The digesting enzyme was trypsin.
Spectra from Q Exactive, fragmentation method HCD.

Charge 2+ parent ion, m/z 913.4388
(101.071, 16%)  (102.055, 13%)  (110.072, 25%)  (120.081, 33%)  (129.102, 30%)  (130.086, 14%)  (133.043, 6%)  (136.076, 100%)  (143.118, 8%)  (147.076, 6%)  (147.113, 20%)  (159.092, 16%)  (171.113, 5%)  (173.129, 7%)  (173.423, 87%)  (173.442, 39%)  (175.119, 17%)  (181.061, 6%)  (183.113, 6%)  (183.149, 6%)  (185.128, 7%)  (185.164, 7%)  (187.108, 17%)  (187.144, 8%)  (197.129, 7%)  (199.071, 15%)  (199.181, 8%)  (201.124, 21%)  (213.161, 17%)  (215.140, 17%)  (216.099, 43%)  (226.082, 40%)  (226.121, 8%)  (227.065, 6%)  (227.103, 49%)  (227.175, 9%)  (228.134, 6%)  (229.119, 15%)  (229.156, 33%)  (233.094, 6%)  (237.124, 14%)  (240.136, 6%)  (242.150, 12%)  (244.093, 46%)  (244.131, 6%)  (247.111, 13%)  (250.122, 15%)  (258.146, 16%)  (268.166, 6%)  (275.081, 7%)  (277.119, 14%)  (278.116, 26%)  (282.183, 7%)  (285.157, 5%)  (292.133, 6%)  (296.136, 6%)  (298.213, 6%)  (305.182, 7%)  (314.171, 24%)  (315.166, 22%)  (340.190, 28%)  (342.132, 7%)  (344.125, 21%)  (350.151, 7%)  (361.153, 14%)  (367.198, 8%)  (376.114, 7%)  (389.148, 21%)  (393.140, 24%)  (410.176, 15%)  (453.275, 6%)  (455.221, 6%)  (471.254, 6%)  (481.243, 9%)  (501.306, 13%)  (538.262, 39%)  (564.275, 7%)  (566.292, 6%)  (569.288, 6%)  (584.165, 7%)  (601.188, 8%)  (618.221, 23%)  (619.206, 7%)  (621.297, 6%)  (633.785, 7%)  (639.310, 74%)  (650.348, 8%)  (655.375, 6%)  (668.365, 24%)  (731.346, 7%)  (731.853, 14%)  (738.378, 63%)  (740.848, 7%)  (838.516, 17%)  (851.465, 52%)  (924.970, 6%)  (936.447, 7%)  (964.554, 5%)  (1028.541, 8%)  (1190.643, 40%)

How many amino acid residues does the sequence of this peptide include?
16 residues.

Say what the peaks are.
y1 = 147.113; y3 = 367.198; y4 = 481.243; y5 = 538.262; y6 = 639.310; y7 = 738.378; y8 = 851.465; y9 = 964.554; y11 = 1190.643; b2 = 244.093; y1-H2O = 129.102; y1-NH3 = 130.086; y6-H2O = 621.297; b2-H2O = 226.082; b2-NH3 = 227.065; b3-H2O = 389.148; b5-H2O = 618.221; b5-NH3 = 619.206; a1 = 102.055; a2 = 216.099; VTG-H2O internal = 240.136; VTG internal = 258.146; PEI internal = 340.190; DPE internal = 342.132; YND internal = 393.140; Y immonium = 136.076

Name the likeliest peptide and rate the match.
ENYNDPEIIVTGNGYK (99%)

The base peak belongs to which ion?
m/z 136.076 is Y immonium: the immonium ion of tyrosine.

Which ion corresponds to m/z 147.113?
m/z 147.113: y1, the last residue (K), charge 1+.